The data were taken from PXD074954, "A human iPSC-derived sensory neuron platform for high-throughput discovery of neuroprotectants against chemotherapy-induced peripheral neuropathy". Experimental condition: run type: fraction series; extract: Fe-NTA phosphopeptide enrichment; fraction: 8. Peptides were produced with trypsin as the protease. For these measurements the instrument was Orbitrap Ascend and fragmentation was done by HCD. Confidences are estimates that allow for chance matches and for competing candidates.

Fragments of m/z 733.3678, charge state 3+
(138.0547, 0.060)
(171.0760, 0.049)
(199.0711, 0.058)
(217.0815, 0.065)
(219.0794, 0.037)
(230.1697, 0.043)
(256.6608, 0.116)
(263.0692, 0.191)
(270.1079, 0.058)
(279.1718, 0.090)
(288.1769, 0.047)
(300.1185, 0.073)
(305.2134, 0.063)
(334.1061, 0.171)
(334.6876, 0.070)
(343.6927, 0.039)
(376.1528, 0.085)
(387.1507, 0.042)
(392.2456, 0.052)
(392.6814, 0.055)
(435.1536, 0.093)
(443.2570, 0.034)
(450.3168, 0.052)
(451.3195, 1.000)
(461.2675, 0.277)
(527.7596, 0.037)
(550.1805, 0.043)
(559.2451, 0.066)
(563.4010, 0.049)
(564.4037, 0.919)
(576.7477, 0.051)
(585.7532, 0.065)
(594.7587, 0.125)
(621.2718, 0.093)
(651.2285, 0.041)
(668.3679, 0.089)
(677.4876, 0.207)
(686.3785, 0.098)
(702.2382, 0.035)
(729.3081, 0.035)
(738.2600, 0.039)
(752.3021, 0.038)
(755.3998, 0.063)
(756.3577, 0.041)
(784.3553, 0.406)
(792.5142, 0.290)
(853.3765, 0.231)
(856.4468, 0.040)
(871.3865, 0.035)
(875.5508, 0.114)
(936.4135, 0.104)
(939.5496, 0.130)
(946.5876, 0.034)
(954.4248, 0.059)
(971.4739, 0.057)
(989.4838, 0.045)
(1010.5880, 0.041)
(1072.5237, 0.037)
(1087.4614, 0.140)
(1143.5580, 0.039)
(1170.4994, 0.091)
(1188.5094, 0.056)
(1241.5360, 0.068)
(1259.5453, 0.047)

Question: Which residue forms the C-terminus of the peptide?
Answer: K, that is, lysine.

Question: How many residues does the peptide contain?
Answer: Residue count: 14.

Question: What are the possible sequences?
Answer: (tmtpro)-SS(ph)PQSTDTAM(ox)DLLK(tmtpro)
Estimated confidence: 0.98

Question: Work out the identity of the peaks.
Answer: TD-H2O internal 199.0711 | TD internal 217.0815 | AM(ox) internal 219.0794 | M(ox)D internal 263.0692 | cleaved tag 305.2134 | AM(ox)D internal 334.1061 | M(ox)DL internal 376.1528 | b1 392.2456 | DTAM(ox) internal 435.1536 | y1 451.3195 | b2-H3PO4 461.2675 | b2 559.2451 | y2 564.4037 | y3 677.4876 | b4-H3PO4 686.3785 | a4 756.3577 | b4 784.3553 | y4 792.5142 | b5-H2O 853.3765 | b5 871.3865 | y5-CH4SO 875.5508 | y5 939.5496 | y6-CH4SO 946.5876 | b6-H2O 954.4248 | b7-H3PO4 989.4838 | y6 1010.5880 | b7 1087.4614 | b8-H2O 1170.4994 | b8 1188.5094 | b9-H2O 1241.5360 | b9 1259.5453